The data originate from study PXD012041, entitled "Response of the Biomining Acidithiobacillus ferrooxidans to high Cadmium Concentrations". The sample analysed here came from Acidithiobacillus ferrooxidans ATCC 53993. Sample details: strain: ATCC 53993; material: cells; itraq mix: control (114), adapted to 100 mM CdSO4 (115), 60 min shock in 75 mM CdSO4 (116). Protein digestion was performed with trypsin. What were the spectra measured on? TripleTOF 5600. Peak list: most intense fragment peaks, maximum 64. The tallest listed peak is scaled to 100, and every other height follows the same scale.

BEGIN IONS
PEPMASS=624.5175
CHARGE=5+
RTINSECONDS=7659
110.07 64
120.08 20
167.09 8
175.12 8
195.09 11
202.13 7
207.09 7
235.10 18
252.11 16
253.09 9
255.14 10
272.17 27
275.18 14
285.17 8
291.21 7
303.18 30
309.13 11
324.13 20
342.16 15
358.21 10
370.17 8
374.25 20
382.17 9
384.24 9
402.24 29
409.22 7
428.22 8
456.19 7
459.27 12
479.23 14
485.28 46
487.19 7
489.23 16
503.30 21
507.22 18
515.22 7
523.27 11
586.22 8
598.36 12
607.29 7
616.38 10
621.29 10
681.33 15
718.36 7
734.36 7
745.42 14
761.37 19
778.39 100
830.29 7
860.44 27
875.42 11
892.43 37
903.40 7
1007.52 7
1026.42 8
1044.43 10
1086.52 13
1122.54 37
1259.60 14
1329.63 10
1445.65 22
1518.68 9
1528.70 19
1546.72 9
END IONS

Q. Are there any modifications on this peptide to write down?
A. Yes, this peptide has an iTRAQ 4-plex tag on the N-terminus.

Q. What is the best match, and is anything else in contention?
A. (itraq4)-GTVTLEDFDHADTLLLFGHNPGTNHPR
Assignment confidence: high

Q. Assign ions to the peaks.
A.
110.07 H immonium
120.08 F immonium
167.09 GH-CO internal
175.12 y1+
195.09 GH internal
202.13 b1+
252.11 HN internal
253.09 DH internal
255.14 y2-NH3+
272.17 y2+
275.18 a2+
285.17 b2-H2O+
303.18 b2+
309.13 GHN internal
324.13 DHA internal
374.25 a3+
384.24 b3-H2O+
402.24 b3+
485.28 b4-H2O+
503.30 b4+
523.27 y4+
598.36 b5-H2O+
607.29 y5-NH3+
616.38 b5+
621.29 b10-H2O++
681.33 y6+
745.42 b6+
761.37 y7-NH3+
778.39 y7+
860.44 b7+
875.42 y8-NH3+
892.43 y8+
1007.52 b8+
1086.52 y10+
1122.54 b9+
1259.60 b10+
1329.63 y12-NH3+
1445.65 b12+
1528.70 b13-H2O+
1546.72 b13+

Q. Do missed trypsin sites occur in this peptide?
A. Missed cleavages: none.